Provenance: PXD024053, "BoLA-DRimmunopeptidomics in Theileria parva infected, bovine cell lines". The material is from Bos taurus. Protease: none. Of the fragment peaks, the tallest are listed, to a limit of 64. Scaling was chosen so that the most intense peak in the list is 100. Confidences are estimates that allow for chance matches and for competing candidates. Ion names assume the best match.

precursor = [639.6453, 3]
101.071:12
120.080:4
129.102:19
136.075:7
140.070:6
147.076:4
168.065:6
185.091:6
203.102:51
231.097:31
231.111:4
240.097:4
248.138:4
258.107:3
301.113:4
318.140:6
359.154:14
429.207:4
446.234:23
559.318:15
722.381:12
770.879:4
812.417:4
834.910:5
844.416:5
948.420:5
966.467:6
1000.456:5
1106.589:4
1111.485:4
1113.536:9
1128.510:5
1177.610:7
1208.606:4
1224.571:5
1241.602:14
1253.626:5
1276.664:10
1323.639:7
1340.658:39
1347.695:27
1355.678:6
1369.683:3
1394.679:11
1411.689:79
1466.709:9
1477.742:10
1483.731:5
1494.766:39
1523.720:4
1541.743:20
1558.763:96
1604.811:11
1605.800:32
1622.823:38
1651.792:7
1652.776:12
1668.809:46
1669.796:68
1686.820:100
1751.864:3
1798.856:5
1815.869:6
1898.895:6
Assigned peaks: 101.071 (imm Q), 120.080 (imm F), 136.075 (imm Y), 147.076 (y1), 203.102 (a2), 231.097 (b2), 240.097 (int(EQ-H2O)), 258.107 (int(EQ)), 301.113 (y3-NH3), 318.140 (y3), 359.154 (b3), 429.207 (y4-NH3), 446.234 (y4), 559.318 (y5), 722.381 (y6), 770.879 (y13-H2O++), 834.910 (y14-H2O++), 1106.589 (y9), 1253.626 (y10), 1276.664 (y11-CH4SO), 1323.639 (y11-NH3), 1340.658 (y11), 1347.695 (y12-CH4SO), 1394.679 (y12-NH3), 1411.689 (y12), 1494.766 (y13-CH4SO), 1541.743 (y13-NH3), 1558.763 (y13), 1622.823 (y14-CH4SO), 1668.809 (y14-H2O), 1669.796 (y14-NH3), 1686.820 (y14), 1751.864 (y15-CH4SO), 1815.869 (y15)
Ranked matches:
1. TEQFASM(+15.99)RDLYIKNGQ, high
Elemental formula: C82H129N23O28S; Theoretical neutral mass: 1915.9098 Da; Mass error: +2.2 ppm; Stretches of unproven order: R8-L10, N14-G15